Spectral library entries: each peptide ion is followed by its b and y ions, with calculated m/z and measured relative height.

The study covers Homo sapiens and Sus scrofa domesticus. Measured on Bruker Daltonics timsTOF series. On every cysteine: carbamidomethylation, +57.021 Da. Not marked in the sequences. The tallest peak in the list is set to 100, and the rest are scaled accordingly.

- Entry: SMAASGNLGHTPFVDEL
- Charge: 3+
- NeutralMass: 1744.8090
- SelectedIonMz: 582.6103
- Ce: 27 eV
 Product m/z    Rel. Int.        label
     219.080            9           b2
     290.117          100           b3
     361.154           62           b4
     376.171           41           y3
     448.186           83           b5
     475.240           53           y4
     479.237           43         y8^2
     619.250           38           b7
     622.308           53           y5
     636.296           54        b13^2
     685.830          100        b14^2
     719.361           43           y6
     732.334           61           b8
     743.343           65        b15^2
     789.356           45           b9
     807.865           42        b16^2
    1014.489           26           y9
    1027.463           20          b11
    1485.679           43          b15

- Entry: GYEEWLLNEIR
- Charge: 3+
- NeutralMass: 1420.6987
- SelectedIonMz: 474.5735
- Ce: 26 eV
 Product m/z    Rel. Int.        label
     221.092           14           b2
     288.203           45           y2
     350.135           45           b3
     417.246           28           y3
     479.177           38           b4
     531.289          100           y4
     644.373           53           y5
     665.257           39           b5
     757.457           53           y6
     778.341           25           b6
     891.425           48           b7
     943.536           10           y7

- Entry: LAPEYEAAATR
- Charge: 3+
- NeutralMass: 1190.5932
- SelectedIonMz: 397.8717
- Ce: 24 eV
 Product m/z    Rel. Int.        label
     276.167           53           y2
     347.204           47           y3
     418.241           24           y4
     489.278           44           y5
     574.287           17           b5
     618.321          100           y6
     703.330           34           b6
     781.384           37           y7
     910.427           50           y8

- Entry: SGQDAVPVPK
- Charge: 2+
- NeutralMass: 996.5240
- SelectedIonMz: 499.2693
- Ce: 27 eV
 Product m/z    Rel. Int.        label
     244.166           38           y2
     273.119           27           b3
     388.146           30           b4
     440.287          100           y4
     459.183           24           b5
     539.355           32           y5
     558.252           22           b6
     610.392           32           y6
     655.305           38           b7
     725.419           43           y7
     754.373           27           b8
     853.478            8           y8
     910.499           18           y9

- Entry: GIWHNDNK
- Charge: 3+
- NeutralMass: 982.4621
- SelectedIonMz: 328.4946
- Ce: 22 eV
 Product m/z    Rel. Int.        label
     261.156           46           y2
     314.146           81         y5^2
     376.183           48           y3
     490.226           71           y4
     627.284          100           y5

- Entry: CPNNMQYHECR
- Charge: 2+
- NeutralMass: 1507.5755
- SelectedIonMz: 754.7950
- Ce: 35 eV
 Product m/z    Rel. Int.        label
     335.150           77           y2
     464.192           37           y3
     486.177          100           b4
     601.251           73           y4
     745.276           48           b6
     764.314           60           y5
     892.373           55           y6
    1023.414           55           y7
    1045.398           11           b8
    1137.456           31           y8
    1348.552            9          y10

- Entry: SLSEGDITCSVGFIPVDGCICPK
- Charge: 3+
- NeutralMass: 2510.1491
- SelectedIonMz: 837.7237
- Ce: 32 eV
 Product m/z    Rel. Int.        label
     259.144           27         y4^2
     404.196           31           y3
     417.198           20           b4
     474.219           16           b5
     523.244           97         y9^2
     579.786           35        y10^2
     589.246           24           b6
     653.320           20        y11^2
     677.311           41           y5
     681.831           31        y12^2
     702.330           29           b7
     734.332           62           y6
     774.881           32        y14^2
     803.378           47           b8
     849.359           13           y7
     948.428           29           y8
     963.409           31           b9
    1045.480          100           y9
    1050.441           18          b10
    1149.509           25          b11
    1158.565           22          y10
    1206.531           24          b12
    1353.599           24          b13
    1466.683           32          b14